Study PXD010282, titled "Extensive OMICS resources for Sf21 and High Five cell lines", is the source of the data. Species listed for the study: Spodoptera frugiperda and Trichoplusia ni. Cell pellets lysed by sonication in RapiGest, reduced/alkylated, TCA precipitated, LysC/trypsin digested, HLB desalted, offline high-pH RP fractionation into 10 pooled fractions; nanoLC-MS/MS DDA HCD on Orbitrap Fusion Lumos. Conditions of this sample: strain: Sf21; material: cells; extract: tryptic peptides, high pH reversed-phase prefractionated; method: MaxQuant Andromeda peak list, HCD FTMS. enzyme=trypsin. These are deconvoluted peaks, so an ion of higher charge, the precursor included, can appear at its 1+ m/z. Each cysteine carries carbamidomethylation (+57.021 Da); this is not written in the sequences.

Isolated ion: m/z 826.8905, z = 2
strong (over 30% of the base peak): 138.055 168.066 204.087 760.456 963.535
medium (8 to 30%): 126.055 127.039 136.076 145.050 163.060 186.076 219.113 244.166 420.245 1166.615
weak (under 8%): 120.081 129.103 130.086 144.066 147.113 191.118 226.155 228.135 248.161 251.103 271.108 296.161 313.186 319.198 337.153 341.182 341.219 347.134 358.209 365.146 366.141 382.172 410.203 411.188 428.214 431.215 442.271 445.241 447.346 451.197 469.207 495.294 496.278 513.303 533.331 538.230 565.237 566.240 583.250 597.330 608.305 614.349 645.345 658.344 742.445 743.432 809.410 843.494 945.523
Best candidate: LN[+892.3172]ITATK
Probability correct: 90%
Competing matches: none close
PTMs: an N-glycan of composition HexNAc2Hex3 on N2; Theoretical neutral mass: 1651.7663 Da; Precursor mass error: +0.1 ppm; Stretches of unproven order: L1-N2
Fragment assignments: 129.103 -> y1-H2O, 130.086 -> y1-NH3, 138.055 -> HexNAc fragment, 144.066 -> HexNAc fragment, 147.113 -> y1, 168.066 -> HexNAc-2H2O, 186.076 -> HexNAc-H2O, 204.087 -> HexNAc, 228.135 -> b2, 248.161 -> y2, 319.198 -> y3, 341.219 -> b3, 366.141 -> HexHexNAc, 420.245 -> y4, 442.271 -> b4, 495.294 -> b5-H2O, 496.278 -> b5-NH3, 513.303 -> b5, 533.331 -> y5, 597.330 -> b6-NH3, 614.349 -> b6, 760.456 -> Y0, 963.535 -> Y1, 1166.615 -> Y2